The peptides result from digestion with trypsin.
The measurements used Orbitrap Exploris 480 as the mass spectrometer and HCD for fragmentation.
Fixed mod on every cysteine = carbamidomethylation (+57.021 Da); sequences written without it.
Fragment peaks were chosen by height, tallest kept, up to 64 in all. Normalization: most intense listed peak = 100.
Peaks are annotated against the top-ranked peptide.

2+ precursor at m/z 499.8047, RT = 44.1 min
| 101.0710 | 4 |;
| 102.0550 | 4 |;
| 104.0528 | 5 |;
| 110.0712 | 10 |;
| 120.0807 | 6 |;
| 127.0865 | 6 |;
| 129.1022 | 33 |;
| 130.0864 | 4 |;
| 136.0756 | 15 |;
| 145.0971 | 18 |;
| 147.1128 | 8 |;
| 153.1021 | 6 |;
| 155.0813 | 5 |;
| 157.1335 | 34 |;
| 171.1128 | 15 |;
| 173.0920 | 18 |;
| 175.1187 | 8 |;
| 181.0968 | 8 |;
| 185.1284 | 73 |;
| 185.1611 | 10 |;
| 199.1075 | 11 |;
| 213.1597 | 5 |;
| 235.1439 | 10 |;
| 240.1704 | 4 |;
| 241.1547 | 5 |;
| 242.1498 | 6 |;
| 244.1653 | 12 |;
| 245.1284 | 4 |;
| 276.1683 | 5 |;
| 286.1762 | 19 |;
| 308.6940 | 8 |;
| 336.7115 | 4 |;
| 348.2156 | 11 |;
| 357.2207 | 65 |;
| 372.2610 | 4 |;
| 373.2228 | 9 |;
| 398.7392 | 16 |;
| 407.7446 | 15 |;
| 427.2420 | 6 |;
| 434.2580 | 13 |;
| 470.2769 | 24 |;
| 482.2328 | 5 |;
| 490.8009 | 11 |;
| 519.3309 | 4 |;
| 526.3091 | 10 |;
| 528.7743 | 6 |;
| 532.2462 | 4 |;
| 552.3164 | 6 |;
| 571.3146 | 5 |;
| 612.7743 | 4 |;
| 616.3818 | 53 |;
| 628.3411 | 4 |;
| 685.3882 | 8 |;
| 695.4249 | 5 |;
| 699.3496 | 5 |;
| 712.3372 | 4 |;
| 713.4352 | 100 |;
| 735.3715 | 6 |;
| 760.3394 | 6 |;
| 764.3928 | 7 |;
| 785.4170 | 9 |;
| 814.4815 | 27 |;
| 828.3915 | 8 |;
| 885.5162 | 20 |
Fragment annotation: 120.08 [imm(F)] | 129.10 [y1-18] | 130.09 [y1-17] | 145.10 [internal AT-28] | 147.11 [y1] | 155.08 [internal AT-18] | 157.13 [a2] | 171.11 [internal TP-28] | 173.09 [internal AT] | 181.10 [internal TP-18] | 185.13 [b2] | 199.11 [internal TP] | 244.17 [y2] | 245.13 [internal PF] | 276.17 [internal FK] | 286.18 [b3] | 308.69 [y5^2] | 357.22 [y6^2] | 372.26 [y3] | 373.22 [internal PFK] | 398.74 [y7-18^2] | 407.74 [y7^2] | 434.26 [y8-18^2] | 470.28 [internal PPFK] | 490.80 [p-18^2] | 519.33 [y4] | 616.38 [y5] | 713.44 [y6] | 814.48 [y7] | 885.52 [y8]
Proposed peptide: IATPPFKPK
Probability: 0.99
Modified residues: none; Calculated monoisotopic mass: 997.5961 Da; Precursor mass error: -1.2 ppm